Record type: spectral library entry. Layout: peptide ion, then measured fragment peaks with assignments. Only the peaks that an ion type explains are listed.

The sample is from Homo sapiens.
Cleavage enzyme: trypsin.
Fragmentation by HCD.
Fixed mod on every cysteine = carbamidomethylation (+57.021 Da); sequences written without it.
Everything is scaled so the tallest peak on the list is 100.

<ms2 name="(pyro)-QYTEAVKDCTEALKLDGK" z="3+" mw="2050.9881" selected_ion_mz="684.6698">
<masses>102.055 129.102 130.086 136.075 147.112 187.107 204.134 247.106 302.134 319.159 358.140 376.149 414.233 432.243 487.182 505.194 558.217 560.341 576.230 673.426 680.352 689.350 738.882 739.383 744.456 774.406 838.922 873.501 918.426</masses>
<heights>28 100 30 33 45 12 59 19 16 11 13 25 11 22 22 13 13 18 19 21 10 33 11 14 17 20 14 13 10</heights>
<ann>"imm(E)" "y1-H2O" "y1-NH3" "imm(Y)" "y1" "y2-NH3" "y2" "a2" "y3-NH3" "y3" "b3-H2O" "b3" "y4-H2O" "y4" "b4-H2O" "b4" "b5-H2O" "y5" "b5" "y6" "y12-H2O^2" "y12^2" "y13^2" "y13^2 iso1" "y7" "y14^2" "y15^2" "y8" "b8"</ann>
</ms2>
Estimated probability: 99%

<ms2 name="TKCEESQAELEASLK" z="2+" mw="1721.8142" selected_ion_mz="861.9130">
<masses>102.055 129.102 130.086 133.043 147.112 212.139 213.123 230.149 242.186 243.133 260.196 262.085 290.080 314.170 347.228 372.169 390.180 400.255 418.265 419.122 501.212 506.154 519.222 532.220 547.218 547.307 588.762 620.269 630.254 644.278 648.264 653.283 660.391 688.803 717.286 723.313 732.320 735.296 738.336 747.341 789.433 811.389 845.337 852.907 934.391 971.505 988.529 1063.434 1075.561 1176.518 1186.594 1204.604 1305.561 1315.636 1333.646 1376.598 1445.614 1463.629 1475.666 1476.658 1493.676</masses>
<heights>1 100 7 2 18 14 3 55 1 2 11 3 11 1 18 4 23 1 20 11 2 2 7 1 1 11 1 1 3 1 10 2 11 1 1 2 1 3 2 6 8 10 1 12 4 2 6 4 18 3 1 11 3 1 12 2 1 2 1 2 24</heights>
<ann>"imm(E)" "y1-H2O" "y1-NH3" "imm(C(cam))" "y1" "b2-H2O" "b2-NH3" "b2" "y2-H2O" "EL internal" "y2" "CE-CO internal" "CE internal" "AEL internal" "y3" "b3-H2O" "b3" "y4-H2O" "y4" "CEE internal" "b4-H2O" "CEES internal" "b4" "b9^2" "KCEE internal" "y5" "b10^2" "a5" "b5-H2O" "b11-H2O^2" "b5" "b11^2" "y6" "b12^2" "b6-H2O" "b13-H2O^2" "b13^2" "b6" "y13-H2O^2" "y13^2" "y7" "y14^2" "b7-H2O" "parent-H2O^2" "b8" "y9-NH3" "y9" "b9" "y10" "b10" "y11-H2O" "y11" "b11" "y12-H2O" "y12" "b12" "b13-H2O" "b13" "y13-H2O" "y13-NH3" "y13"</ann>
</ms2>
Estimated probability: 99%

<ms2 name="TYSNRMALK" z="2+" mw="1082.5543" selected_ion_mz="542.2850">
<masses>84.081 86.097 129.102 130.086 136.076 147.113 237.123 260.198 265.119 331.233 403.685 410.230 412.691 462.276 491.760 533.273 618.378 622.295 732.415 753.334 796.373 801.444 802.424 819.450 824.370 909.457 937.454</masses>
<heights>25 16 39 32 32 46 100 11 11 5 3 7 2 2 12 9 2 3 6 3 7 5 9 56 23 14 21</heights>
<ann>"imm(K-NH3)" "imm(L/I)" "y1-H2O" "y1-NH3" "imm(Y)" "y1" "a2" "y2" "b2" "y3" "b7-H2O^2" "y7^2" "b7^2" "y4" "y8^2" "parent-H2O^2" "y5" "b5" "y6" "b6" "a7" "y7-H2O" "y7-NH3" "y7" "b7" "a8" "b8"</ann>
</ms2>
Estimated probability: 99%